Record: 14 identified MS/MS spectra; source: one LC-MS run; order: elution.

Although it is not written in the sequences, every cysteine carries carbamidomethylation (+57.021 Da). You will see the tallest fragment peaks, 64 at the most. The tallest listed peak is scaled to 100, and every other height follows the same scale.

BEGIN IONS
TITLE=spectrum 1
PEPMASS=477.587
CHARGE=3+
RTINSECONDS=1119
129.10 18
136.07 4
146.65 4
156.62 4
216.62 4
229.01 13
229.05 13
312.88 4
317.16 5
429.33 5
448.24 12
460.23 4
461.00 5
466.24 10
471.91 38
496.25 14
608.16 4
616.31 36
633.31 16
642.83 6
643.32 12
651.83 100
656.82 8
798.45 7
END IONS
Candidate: KAARELEHSRYA
P(correct): 90%
Labelled peaks:
| m/z | ion |
|---|---|
| 136.07 | immonium Y |
| 317.16 | y5 2+ |
| 471.91 | precursor-NH3 3+ |
| 496.25 | y4 |
| 616.31 | y10 2+ |
| 633.31 | y5 |
| 642.83 | y11-H2O 2+ |
| 643.32 | y11-NH3 2+ |
| 651.83 | y11 2+ |
| 798.45 | b7 |

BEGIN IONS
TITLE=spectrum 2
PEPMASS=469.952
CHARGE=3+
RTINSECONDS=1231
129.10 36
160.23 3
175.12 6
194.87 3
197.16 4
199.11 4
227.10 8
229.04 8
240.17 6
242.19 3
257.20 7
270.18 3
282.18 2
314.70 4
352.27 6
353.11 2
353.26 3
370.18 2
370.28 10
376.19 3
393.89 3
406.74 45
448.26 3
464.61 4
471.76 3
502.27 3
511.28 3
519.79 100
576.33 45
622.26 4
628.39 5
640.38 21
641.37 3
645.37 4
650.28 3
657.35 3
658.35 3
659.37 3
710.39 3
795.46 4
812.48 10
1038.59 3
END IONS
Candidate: KKIPEPSPVTRR
P(correct): 99%
Source protein: Kinesin-like protein KIF21A (KIF21A, Q7Z4S6)
Protein positions: 1233-1244
Organism: Homo sapiens
Labelled peaks:
| m/z | ion |
|---|---|
| 129.10 | b2 2+ |
| 175.12 | y1 |
| 199.11 | int(PE-CO) |
| 227.10 | int(PE) |
| 240.17 | b2-NH3 |
| 242.19 | int(KI) |
| 257.20 | b2 |
| 314.70 | y5 2+ |
| 352.27 | b3-H2O |
| 370.28 | b3 |
| 406.74 | y7 2+ |
| 519.79 | y9 2+ |
| 576.33 | y10 2+ |
| 628.39 | y5 |
| 640.38 | y11 2+ |
| 812.48 | y7 |

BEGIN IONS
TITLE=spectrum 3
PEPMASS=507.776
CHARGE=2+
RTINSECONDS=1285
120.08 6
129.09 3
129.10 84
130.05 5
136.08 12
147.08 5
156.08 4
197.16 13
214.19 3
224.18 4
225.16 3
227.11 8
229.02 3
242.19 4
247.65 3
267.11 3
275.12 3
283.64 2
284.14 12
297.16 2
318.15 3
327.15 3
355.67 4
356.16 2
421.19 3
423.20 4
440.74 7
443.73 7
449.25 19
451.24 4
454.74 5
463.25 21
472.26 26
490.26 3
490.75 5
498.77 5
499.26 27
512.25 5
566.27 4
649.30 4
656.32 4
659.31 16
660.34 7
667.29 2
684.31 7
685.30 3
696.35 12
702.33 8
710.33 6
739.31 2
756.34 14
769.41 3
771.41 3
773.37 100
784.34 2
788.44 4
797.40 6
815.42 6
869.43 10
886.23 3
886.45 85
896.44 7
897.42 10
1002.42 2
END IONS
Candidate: KLNFREHA
P(correct): 99%
Source protein: Microtubule-associated protein 2 (MAP2, P11137)
Protein positions: 1761-1768
Organism: Homo sapiens
Labelled peaks:
| m/z | ion |
|---|---|
| 120.08 | immonium F |
| 214.19 | a2 |
| 224.18 | b2-H2O |
| 225.16 | b2-NH3 |
| 227.11 | y2 |
| 242.19 | b2 |
| 267.11 | int(EH) |
| 356.16 | y3 |
| 443.73 | y7 2+ |
| 454.74 | b7-NH3 2+ |
| 463.25 | b7 2+ |
| 498.77 | precursor-H2O 2+ |
| 499.26 | precursor-NH3 2+ |
| 512.25 | y4 |
| 659.31 | y5 |
| 756.34 | y6-NH3 |
| 771.41 | b6-NH3 |
| 773.37 | y6 |
| 788.44 | b6 |
| 869.43 | y7-NH3 |
| 886.45 | y7 |

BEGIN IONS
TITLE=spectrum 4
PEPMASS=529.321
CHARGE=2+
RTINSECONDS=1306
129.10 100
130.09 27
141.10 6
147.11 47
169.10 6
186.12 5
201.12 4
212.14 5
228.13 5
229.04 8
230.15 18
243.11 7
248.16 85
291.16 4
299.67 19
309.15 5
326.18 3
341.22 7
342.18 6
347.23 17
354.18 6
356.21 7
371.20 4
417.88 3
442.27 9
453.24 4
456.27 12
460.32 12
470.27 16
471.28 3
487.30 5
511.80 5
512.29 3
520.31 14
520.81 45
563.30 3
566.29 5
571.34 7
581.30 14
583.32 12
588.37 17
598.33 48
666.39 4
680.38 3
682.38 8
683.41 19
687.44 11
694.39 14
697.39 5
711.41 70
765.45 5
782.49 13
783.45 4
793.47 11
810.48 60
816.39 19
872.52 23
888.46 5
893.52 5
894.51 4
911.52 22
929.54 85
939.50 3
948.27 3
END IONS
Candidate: KGGQVQIVTK
P(correct): 99%
Source protein: Microtubule-associated protein 2 (MAP2, P11137)
Protein positions: 1688-1697
Organism: Homo sapiens
Labelled peaks:
| m/z | ion |
|---|---|
| 129.10 | y1-H2O |
| 130.09 | y1-NH3 |
| 147.11 | y1 |
| 169.10 | b2-NH3 |
| 186.12 | b2 |
| 201.12 | int(VT) |
| 228.13 | int(QV) |
| 230.15 | y2-H2O |
| 243.11 | int(GGQ) |
| 248.16 | y2 |
| 291.16 | b6-NH3 2+ |
| 299.67 | b6 2+ |
| 341.22 | int(VQI) |
| 342.18 | int(GGQV) |
| 347.23 | y3 |
| 354.18 | b4-NH3 |
| 356.21 | b7 2+ |
| 371.20 | b4 |
| 442.27 | a5 |
| 453.24 | b5-NH3 |
| 456.27 | b9 2+ |
| 460.32 | y4 |
| 470.27 | b5 |
| 520.31 | precursor-H2O 2+ |
| 520.81 | precursor-NH3 2+ |
| 571.34 | y5-NH3 |
| 581.30 | b6-NH3 |
| 588.37 | y5 |
| 598.33 | b6 |
| 687.44 | y6 |
| 694.39 | b7-NH3 |
| 711.41 | b7 |
| 782.49 | a8 |
| 810.48 | b8 |
| 872.52 | y8 |
| 893.52 | b9-H2O |
| 894.51 | b9-NH3 |
| 911.52 | b9 |
| 929.54 | y9 |

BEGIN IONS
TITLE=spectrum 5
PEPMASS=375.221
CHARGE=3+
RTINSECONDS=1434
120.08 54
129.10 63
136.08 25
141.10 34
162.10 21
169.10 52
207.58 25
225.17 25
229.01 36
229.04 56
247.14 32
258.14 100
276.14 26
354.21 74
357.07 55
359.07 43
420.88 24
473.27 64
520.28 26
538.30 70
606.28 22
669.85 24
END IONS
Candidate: KPAGPSISKPAA
P(correct): 90%
Source protein: Myosin light chain 6B (MYL6B, P14649)
Protein positions: 11-22
Organism: Homo sapiens
Labelled peaks:
| m/z | ion |
|---|---|
| 169.10 | b4-NH3 2+ |
| 258.14 | y3 |
| 354.21 | b4 |
| 473.27 | y5 |
| 520.28 | b6-H2O |
| 538.30 | b6 |

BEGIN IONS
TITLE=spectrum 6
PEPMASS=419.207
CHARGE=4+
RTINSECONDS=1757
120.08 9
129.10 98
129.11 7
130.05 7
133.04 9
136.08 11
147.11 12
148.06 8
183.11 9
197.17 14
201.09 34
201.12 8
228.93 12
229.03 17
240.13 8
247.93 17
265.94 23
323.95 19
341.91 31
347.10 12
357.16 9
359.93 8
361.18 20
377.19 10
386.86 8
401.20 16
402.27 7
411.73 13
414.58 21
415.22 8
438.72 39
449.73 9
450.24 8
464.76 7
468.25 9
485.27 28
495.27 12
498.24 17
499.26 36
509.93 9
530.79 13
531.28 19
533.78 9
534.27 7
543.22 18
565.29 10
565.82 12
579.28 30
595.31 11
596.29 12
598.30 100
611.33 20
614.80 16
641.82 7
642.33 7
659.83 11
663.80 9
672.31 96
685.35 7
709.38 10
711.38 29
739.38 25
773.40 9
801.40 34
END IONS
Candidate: KRYESHPVCADLQA
P(correct): 90%
Source protein: MICOS complex subunit MIC19 (CHCHD3, Q9NX63)
Protein positions: 175-188
Organism: Homo sapiens
Labelled peaks:
| m/z | ion |
|---|---|
| 129.11 | immonium R |
| 133.04 | immonium C(cam) |
| 136.08 | immonium Y |
| 201.09 | y2-NH3 |
| 347.10 | int(CAD) |
| 357.16 | int(PVC) |
| 401.20 | b6 2+ |
| 449.73 | b7 2+ |
| 499.26 | b8 2+ |
| 543.22 | int(PVCAD) |
| 579.28 | b9 2+ |
| 614.80 | b10 2+ |
| 663.80 | b11-NH3 2+ |
| 672.31 | b11 2+ |
| 773.40 | a6 |
| 801.40 | b6 |
Probable second peptide in the scan: KQVEEALHQLHARD, charge 4, m/z 419.22; its peaks: y3 361.18, b4 485.27, y4 498.24, y5 611.33, b6 685.35, y6 739.38

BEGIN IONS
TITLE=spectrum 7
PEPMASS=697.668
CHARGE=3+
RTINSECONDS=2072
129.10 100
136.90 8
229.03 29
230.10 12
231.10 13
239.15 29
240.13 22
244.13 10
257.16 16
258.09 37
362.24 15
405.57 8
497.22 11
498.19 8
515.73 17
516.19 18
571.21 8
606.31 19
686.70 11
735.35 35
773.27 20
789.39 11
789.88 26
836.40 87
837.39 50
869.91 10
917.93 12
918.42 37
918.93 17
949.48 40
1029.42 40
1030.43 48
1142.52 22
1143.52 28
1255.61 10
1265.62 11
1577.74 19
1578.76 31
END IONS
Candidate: KQPCPSESDIITEEDKSK
P(correct): 90%
Source protein: PC4 and SFRS1-interacting protein (PSIP1, O75475)
Protein positions: 201-218
Organism: Homo sapiens
Labelled peaks:
| m/z | ion |
|---|---|
| 129.10 | y1-H2O |
| 230.10 | int(PC-CO) |
| 231.10 | int(TE) |
| 239.15 | b2-H2O |
| 240.13 | b2-NH3 |
| 244.13 | int(DK) |
| 257.16 | b2 |
| 258.09 | int(PC) |
| 362.24 | y3 |
| 497.22 | b4-NH3 |
| 516.19 | int(PSESD) |
| 606.31 | y5 |
| 735.35 | y6 |
| 789.39 | y14 2+ |
| 836.40 | y7 |
| 917.93 | y16 2+ |
| 949.48 | y8 |
| 1029.42 | b9 |
| 1030.43 | b9 iso1 |
| 1142.52 | b10 |
| 1143.52 | b10 iso1 |
| 1255.61 | b11 |
| 1577.74 | y14 |

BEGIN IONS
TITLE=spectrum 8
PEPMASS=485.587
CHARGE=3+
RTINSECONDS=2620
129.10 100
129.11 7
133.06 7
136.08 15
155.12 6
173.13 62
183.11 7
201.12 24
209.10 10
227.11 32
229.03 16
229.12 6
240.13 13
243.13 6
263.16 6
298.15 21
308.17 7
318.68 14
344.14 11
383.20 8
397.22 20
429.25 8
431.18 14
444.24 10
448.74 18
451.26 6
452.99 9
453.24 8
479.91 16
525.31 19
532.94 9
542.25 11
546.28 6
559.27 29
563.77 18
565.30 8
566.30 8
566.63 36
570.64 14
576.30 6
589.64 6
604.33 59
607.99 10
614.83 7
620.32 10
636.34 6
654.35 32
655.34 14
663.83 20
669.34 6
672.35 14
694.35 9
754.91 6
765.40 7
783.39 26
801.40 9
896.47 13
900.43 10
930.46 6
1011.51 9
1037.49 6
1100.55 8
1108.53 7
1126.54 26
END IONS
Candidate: KSIDDLEEKVAHA
P(correct): 99%
Labelled peaks:
| m/z | ion |
|---|---|
| 173.13 | int(SI-CO) |
| 183.11 | int(SI-H2O) |
| 201.12 | int(SI) |
| 209.10 | y2-H2O |
| 227.11 | y2 |
| 229.12 | int(ID) |
| 243.13 | int(LE) |
| 263.16 | y5 2+ |
| 298.15 | y3 |
| 308.17 | int(VAH) |
| 318.68 | y6-H2O 2+ |
| 344.14 | int(IDD) |
| 383.20 | y7-H2O 2+ |
| 397.22 | y4 |
| 431.18 | int(SIDD) |
| 444.24 | b4 |
| 448.74 | y8 2+ |
| 479.91 | precursor-NH3 3+ |
| 525.31 | y5 |
| 542.25 | b5-NH3 |
| 559.27 | b5 |
| 563.77 | y10 2+ |
| 620.32 | y11 2+ |
| 636.34 | y6-H2O |
| 654.35 | y6 |
| 663.83 | y12 2+ |
| 672.35 | b6 |
| 783.39 | y7 |
| 801.40 | b7 |
| 896.47 | y8 |
| 1011.51 | y9 |
| 1108.53 | y10-H2O |
| 1126.54 | y10 |

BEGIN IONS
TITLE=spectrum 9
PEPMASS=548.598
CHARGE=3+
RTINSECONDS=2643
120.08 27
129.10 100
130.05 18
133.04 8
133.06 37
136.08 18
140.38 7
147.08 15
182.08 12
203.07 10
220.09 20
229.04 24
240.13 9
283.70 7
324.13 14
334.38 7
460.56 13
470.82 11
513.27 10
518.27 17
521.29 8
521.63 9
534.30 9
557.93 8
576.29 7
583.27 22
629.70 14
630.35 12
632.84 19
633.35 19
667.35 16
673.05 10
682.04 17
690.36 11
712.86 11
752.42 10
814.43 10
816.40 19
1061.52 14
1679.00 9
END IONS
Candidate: KMDAHPPRLFACSN
P(correct): 90%
Labelled peaks:
| m/z | ion |
|---|---|
| 120.08 | immonium F |
| 133.04 | immonium C(cam) |
| 133.06 | y1 |
| 203.07 | y2-NH3 |
| 220.09 | y2 |
| 324.13 | int(DAH) |
| 583.27 | b5 |
| 632.84 | b11 2+ |
| 712.86 | b12 2+ |
| 1061.52 | y9 |

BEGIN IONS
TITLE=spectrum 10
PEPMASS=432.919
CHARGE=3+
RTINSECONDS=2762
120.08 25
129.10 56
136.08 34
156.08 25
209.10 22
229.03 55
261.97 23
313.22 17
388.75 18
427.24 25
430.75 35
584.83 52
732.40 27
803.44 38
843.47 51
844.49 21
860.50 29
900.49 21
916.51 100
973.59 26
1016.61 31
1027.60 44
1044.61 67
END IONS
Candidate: KLDRLAYIAHP
P(correct): 90%
Source protein: Large ribosomal subunit protein eL29 (RPL29, P47914)
Protein positions: 92-102
Organism: Homo sapiens
Labelled peaks:
| m/z | ion |
|---|---|
| 136.08 | immonium Y |
| 209.10 | int(AH) |
| 427.24 | precursor-NH3 3+ |
| 430.75 | b7 2+ |
| 584.83 | y10 2+ |
| 843.47 | b7-NH3 |
| 860.50 | b7 |
| 973.59 | b8 |
| 1027.60 | b9-NH3 |
| 1044.61 | b9 |

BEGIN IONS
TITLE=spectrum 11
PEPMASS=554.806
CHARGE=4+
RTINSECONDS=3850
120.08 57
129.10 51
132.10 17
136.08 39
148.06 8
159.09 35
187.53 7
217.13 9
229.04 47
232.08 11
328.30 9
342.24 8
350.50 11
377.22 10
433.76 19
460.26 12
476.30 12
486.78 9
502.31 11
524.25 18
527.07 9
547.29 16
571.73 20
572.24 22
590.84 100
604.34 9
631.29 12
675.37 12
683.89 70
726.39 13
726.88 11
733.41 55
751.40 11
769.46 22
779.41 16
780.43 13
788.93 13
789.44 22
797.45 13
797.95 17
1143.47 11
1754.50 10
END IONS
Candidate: KFTM(ox)VQVWPVRQVRPVTE
P(correct): 90%
Source protein: V-type proton ATPase catalytic subunit A (ATP6V1A, P38606)
Protein positions: 202-219
Organism: Homo sapiens
Labelled peaks:
| m/z | ion |
|---|---|
| 120.08 | immonium F |
| 148.06 | y1 |
| 159.09 | immonium W |
| 377.22 | b3 |
| 460.26 | b4-CH4SO |
| 524.25 | b4 |
| 590.84 | y10 2+ |
| 675.37 | y11-NH3 2+ |
| 683.89 | y11 2+ |
| 733.41 | y12 2+ |
| 788.93 | y13-NH3 2+ |
| 789.44 | y13-NH3 2+ iso1 |
| 797.45 | y13 2+ |
| 797.95 | y13 2+ iso1 |

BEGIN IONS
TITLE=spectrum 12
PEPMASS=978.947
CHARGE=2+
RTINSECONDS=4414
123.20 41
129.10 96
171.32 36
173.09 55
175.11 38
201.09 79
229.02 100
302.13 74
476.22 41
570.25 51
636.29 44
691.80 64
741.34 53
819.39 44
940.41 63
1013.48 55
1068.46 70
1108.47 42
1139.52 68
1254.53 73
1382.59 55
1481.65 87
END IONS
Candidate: KMTDSFTEQADQVTAEVG
P(correct): 90%
Source protein: Dihydropteridine reductase (QDPR, P09417)
Protein positions: 55-72
Organism: Homo sapiens
Labelled peaks:
| m/z | ion |
|---|---|
| 173.09 | int(TA) |
| 175.11 | y2 |
| 201.09 | int(AE) |
| 302.13 | int(TAE) |
| 476.22 | b4 |
| 570.25 | b10 2+ |
| 691.80 | b12 2+ |
| 741.34 | b13 2+ |
| 940.41 | b8 |
| 1068.46 | b9 |
| 1139.52 | b10 |
| 1254.53 | b11 |
| 1382.59 | b12 |
| 1481.65 | b13 |

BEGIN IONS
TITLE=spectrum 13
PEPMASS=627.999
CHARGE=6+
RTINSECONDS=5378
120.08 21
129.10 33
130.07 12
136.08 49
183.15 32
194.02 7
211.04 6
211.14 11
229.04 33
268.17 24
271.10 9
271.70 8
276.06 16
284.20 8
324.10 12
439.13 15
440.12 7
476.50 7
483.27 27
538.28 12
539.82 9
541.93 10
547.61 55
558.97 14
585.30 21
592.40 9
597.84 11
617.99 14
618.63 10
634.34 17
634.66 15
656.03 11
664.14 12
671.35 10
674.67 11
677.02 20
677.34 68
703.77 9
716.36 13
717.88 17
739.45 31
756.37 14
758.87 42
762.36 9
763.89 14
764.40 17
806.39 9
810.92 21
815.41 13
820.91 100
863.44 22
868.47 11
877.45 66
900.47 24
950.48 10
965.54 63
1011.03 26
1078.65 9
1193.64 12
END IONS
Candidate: KKSCHTGLGRSAGWNIPIGLLYCDLPEPRKPLE
P(correct): 90%
Source protein: Serotransferrin (TF, P02787)
Protein positions: 134-166
Organism: Homo sapiens
Labelled peaks:
| m/z | ion |
|---|---|
| 129.10 | b2 2+ |
| 136.08 | immonium Y |
| 183.15 | int(IP-CO) |
| 211.14 | int(IP) |
| 268.17 | int(PIG) |
| 276.06 | int(CD) |
| 284.20 | int(IGL) |
| 324.10 | int(YC) |
| 439.13 | int(YCD) |
| 483.27 | y8 2+ |
| 539.82 | y9 2+ |
| 547.61 | b15 3+ |
| 585.30 | b16 3+ |
| 677.34 | y11 2+ |
| 739.45 | y6 |
| 758.87 | y12 2+ |
| 763.89 | b14 2+ |
| 764.40 | b14 2+ iso1 |
| 815.41 | y13 2+ |
| 820.91 | b15 2+ |
| 863.44 | y14-NH3 2+ |
| 877.45 | b16 2+ |
| 900.47 | y15 2+ |
| 965.54 | y8 |
| 1011.03 | b19 2+ |
| 1193.64 | y10 |

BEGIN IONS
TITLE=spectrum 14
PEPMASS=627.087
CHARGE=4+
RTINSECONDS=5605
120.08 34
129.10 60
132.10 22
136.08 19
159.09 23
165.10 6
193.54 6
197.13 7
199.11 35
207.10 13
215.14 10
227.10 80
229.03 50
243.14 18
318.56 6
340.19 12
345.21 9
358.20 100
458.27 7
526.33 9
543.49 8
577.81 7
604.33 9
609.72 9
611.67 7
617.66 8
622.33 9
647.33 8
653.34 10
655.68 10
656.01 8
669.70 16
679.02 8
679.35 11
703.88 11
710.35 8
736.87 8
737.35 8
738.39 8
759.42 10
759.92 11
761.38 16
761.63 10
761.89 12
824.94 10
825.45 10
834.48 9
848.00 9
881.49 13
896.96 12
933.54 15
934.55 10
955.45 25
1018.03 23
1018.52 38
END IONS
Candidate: KNLGIGKVSSFEEKMISDAIPEL
P(correct): 90%
Source protein: Malate dehydrogenase, mitochondrial (MDH2, P40926)
Protein positions: 301-323
Organism: Homo sapiens
Labelled peaks:
| m/z | ion |
|---|---|
| 120.08 | immonium F |
| 132.10 | y1 |
| 243.14 | y2-H2O |
| 340.19 | y3-H2O |
| 358.20 | y3 |
| 526.33 | b5 |
| 679.02 | b19 3+ |
| 679.35 | b19 3+ iso1 |
| 759.42 | b14 2+ |
| 759.92 | b14 2+ iso1 |
| 761.38 | y13 2+ |
| 824.94 | b15 2+ |
| 1018.03 | b19 2+ |

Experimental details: The sample material stems from Homo sapiens. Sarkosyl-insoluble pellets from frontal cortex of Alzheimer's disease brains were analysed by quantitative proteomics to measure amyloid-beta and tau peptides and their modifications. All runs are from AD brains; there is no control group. Sample details: material: frontal cortex; clinical group: Alzheimer's disease. Proteins were subjected to digestion with Lys-N. Spectra were acquired by HCD fragmentation; the instrument was Orbitrap Eclipse.